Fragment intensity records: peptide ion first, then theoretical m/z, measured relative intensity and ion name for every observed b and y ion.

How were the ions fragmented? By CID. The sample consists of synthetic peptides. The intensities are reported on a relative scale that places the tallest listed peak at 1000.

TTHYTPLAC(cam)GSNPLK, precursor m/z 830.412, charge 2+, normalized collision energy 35
260.197=50 y2
340.162=180 b3
357.250=50 y3
503.225=140 b4
523.242=10 b9++
528.779=10 y10++
551.753=10 b10++
558.325=30 y5
579.303=40 y11++
604.273=320 b5
615.346=60 y6
652.290=20 b12++
700.817=20 b13++
701.325=20 b6
729.364=890 y13++
757.359=40 b14++
775.377=120 y7
779.888=50 y14++
814.409=60 b7
846.414=70 y8
885.446=50 b8
959.498=30 y9
1045.477=40 b9
1056.551=1000 y10
1102.499=10 b10
1157.598=660 y11
1189.531=20 b11
1303.574=70 b12
1320.662=290 y12
1400.626=70 b13
1457.721=10 y13
1513.710=20 b14

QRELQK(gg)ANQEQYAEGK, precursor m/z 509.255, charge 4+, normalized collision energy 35
204.134=140 y2
264.150=30 b4++
284.142=70 y5++
285.167=10 b2
328.180=180 b5++
333.177=70 y3
348.172=70 y6++
361.528=30 b8+++
404.214=550 y4
412.693=50 y7++
414.210=40 b3
447.229=930 b10+++
449.249=170 b6++
460.557=10 y11+++
476.722=60 y8++
484.767=730 b7++
489.915=720 b11+++
503.243=10 y12+++
527.294=100 b4
533.744=120 y9++
540.937=20 y13+++
541.789=120 b8++
544.269=130 b12+++
567.277=1000 y5
567.948=350 b13+++
569.262=210 y10++
583.952=20 y14+++
605.818=270 b9++
610.962=80 b14+++
629.970=20 b15+++
635.985=30 y15+++
655.352=90 b5
670.339=300 b10++
690.331=220 y11++
695.336=650 y6
734.369=370 b11++
754.360=30 y12++
815.900=80 b12++
824.378=70 y7
851.419=40 b13++

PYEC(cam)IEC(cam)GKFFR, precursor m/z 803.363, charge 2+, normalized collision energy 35
261.123=130 b2
322.187=120 y2
390.166=300 b3
407.705=30 y6++
469.256=400 y3
528.768=20 y8++
550.197=240 b4
597.351=90 y4
608.784=220 y9++
654.372=400 y5
663.281=140 b5
673.305=710 y10++
754.837=680 y11++
792.323=170 b6
814.403=650 y6
943.445=1000 y7
952.354=90 b7
1009.375=30 b8
1056.530=400 y8
1137.470=210 b9
1216.560=540 y9
1284.539=70 b10
1345.603=310 y10
1431.607=110 b11
1508.666=30 y11

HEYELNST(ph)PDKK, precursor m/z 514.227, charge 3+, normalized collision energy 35
147.113=19 y1
215.590=56 b3++
244.147=278 y4++
267.109=204 b2
275.208=926 y2
280.111=37 b4++
334.654=37 y5++
336.653=241 b5++
378.170=185 y6++
390.235=111 y3
393.674=296 b6++
430.172=167 b3
435.192=333 y7++
437.190=222 b7++
487.287=1000 y4
491.734=537 y8++
527.698=37 b8++
556.255=130 y9++
559.215=926 b4
576.224=389 b9++
633.737=56 b10++
637.787=259 y10++
668.302=111 y5
672.299=722 b5
697.785=56 b11++
702.308=185 y11++
755.333=222 y6
786.342=444 b6
869.376=56 y7
873.374=111 b7
982.461=37 y8
1054.388=37 b8

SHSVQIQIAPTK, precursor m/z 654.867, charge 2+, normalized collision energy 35
225.098=390 b2
248.160=10 y2
312.130=100 b3
345.213=380 y3
390.704=30 b7++
411.199=60 b4
416.250=330 y4
447.246=40 b8++
482.764=30 b9++
499.306=10 y9++
529.334=130 y5
531.291=40 b10++
539.257=140 b5
542.822=20 y10++
581.814=60 b11++
611.351=170 y11++
770.477=210 y7
780.400=130 b7
893.484=330 b8
898.536=370 y8
964.521=470 b9
997.604=480 y9
1084.636=1000 y10
1162.621=170 b11

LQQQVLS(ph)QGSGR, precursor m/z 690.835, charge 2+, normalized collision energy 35
232.140=120 y2
242.150=220 b2
319.172=210 y3
336.129=10 y6++
370.208=220 b3
376.194=470 y4
498.267=210 b4
504.252=210 y5
506.235=10 y9++
570.264=350 y10++
597.336=780 b5
634.293=420 y11++
671.251=1000 y6
710.420=320 b6
784.335=530 y7
883.403=290 y8
1005.477=40 b8
1011.462=20 y9
1139.521=60 y10
1149.530=40 b10
1206.551=20 b11

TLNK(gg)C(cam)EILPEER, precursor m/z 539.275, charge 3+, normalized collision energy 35
215.139=60 b2
265.632=190 y4++
304.162=30 y2
322.174=70 y5++
329.182=10 b3
378.716=10 y6++
430.700=50 b6++
433.204=50 y3
487.242=290 b7++
523.253=30 y8++
530.257=1000 y4
571.320=30 b4
643.341=220 y5
644.322=80 y9++
701.343=230 y10++
731.350=30 b5
756.425=40 y6
757.885=20 y11++
860.393=40 b6
973.477=80 b7
1086.561=50 b8

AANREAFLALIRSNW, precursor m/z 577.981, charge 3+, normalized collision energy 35
205.097=81 y1
319.140=27 y2
380.690=27 b7++
394.724=95 y6++
406.172=81 y3
413.226=27 b4
430.243=95 y7++
437.233=270 b8++
472.751=757 b9++
486.785=41 y8++
529.293=1000 b10++
542.268=41 b5
560.319=54 y9++
562.273=257 y4
585.835=149 b11++
613.305=41 b6
663.886=324 b12++
675.357=622 y5
707.402=122 b13++
760.374=108 b7
764.423=838 b14++
788.441=284 y6
830.950=27 y14++
859.478=149 y7
873.458=108 b8
944.495=203 b9
1057.579=54 b10

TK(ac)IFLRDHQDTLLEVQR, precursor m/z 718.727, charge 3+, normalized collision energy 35
272.160=120 b2
303.178=20 y2
385.245=110 b3
402.246=130 y3
458.766=10 b7++
527.296=90 b8++
531.289=230 y4
532.313=100 b4
551.299=30 y9++
591.325=240 b9++
619.828=120 y10++
644.373=450 y5
645.397=350 b5
648.838=470 b10++
677.341=80 y11++
699.362=220 b11++
755.392=240 y12++
757.457=140 y6
801.498=30 b6
811.934=80 y13++
812.446=260 b13++
858.504=250 y7
876.968=200 b14++
885.468=550 y14++
916.525=100 b7
926.502=50 b15++
942.010=1000 y15++
973.531=220 y8
990.531=60 b16++
1053.584=130 b8
1101.590=90 y9
1238.649=20 y10

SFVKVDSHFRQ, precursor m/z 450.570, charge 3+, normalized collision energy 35
147.076=20 y1
235.108=130 b2
294.156=80 y4++
303.178=40 y2
334.176=30 b3
337.672=1000 y5++
338.687=40 b6++
382.203=20 b7++
395.186=30 y6++
444.720=120 y7++
508.767=230 y8++
524.267=20 b9++
558.301=600 y9++
561.340=20 b5
587.305=20 y4
602.317=130 b10++
631.836=30 y10++
674.337=90 y5
676.366=390 b6
763.398=20 b7
789.364=30 y6
888.432=40 y7

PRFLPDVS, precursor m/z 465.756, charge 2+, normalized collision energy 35
205.118=20 y2
363.700=90 b6++
401.230=10 b3
413.235=1000 b7++
417.198=130 y4
514.314=150 b4
726.393=130 b6
825.462=70 b7

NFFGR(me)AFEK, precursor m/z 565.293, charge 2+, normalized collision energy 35
262.119=150 b2
276.155=60 y2
361.203=10 y6++
409.187=180 b3
423.224=60 y3
434.737=540 y7++
466.208=10 b4
492.240=20 b8++
494.261=70 y4
508.272=530 y8++
636.325=50 b5
664.378=30 y5
707.362=80 b6
721.399=510 y6
854.431=320 b7
868.468=1000 y7
983.473=650 b8
1015.536=20 y8

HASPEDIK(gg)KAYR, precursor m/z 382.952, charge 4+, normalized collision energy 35
175.119=10 y1
197.098=40 b4++
205.113=10 y3++
209.103=40 b2
260.489=30 y5+++
261.619=110 b5++
269.161=20 y4++
296.135=150 b3
298.184=90 y6+++
319.132=20 b6++
336.526=110 y7+++
338.182=30 y2
374.196=90 b9+++
375.674=20 b7++
390.230=150 y5++
393.188=50 b4
409.219=30 y3
411.891=30 y9+++
440.902=10 y10+++
446.772=230 y6++
452.230=20 b11+++
464.581=20 y11+++
504.285=1000 y7++
522.231=70 b5
537.314=20 y4
560.791=100 b9++
568.807=30 y8++
637.258=50 b6